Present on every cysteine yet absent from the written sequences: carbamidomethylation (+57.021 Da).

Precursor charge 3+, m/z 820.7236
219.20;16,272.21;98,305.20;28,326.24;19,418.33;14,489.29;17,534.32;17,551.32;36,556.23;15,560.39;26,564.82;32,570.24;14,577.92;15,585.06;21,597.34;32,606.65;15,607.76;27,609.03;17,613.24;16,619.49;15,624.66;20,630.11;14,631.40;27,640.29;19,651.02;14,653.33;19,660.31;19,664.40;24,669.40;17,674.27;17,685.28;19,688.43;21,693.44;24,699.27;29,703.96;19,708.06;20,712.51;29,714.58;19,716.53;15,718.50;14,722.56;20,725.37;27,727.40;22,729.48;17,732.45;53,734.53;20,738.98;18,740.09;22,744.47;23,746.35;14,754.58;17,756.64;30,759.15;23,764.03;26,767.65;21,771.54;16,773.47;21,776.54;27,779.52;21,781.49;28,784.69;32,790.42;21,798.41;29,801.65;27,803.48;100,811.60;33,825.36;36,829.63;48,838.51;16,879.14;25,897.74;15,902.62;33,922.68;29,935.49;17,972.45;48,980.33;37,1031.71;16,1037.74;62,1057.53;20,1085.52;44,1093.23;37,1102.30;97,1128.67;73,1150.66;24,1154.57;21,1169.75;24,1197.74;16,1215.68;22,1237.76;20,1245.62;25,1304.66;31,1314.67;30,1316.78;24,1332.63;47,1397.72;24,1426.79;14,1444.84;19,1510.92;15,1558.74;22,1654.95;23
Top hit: no confident match

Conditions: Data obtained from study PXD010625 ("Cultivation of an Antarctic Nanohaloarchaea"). Recorded for this sample: run type: fraction series; organism: Candidatus Nanohaloarchaeum antarcticus with Halorubrum lacusprofundi (enrichment co-culture); material: cells (whole cell protein extract); extract: SDS-PAGE gel slice, in-gel trypsin digest; fraction: gel slice 95-175 kDa. The digest was prepared with trypsin. Tandem mass spectra were obtained on Orbitrap Fusion Lumos. The fragment scans are low resolution (about ±0.5 m/z).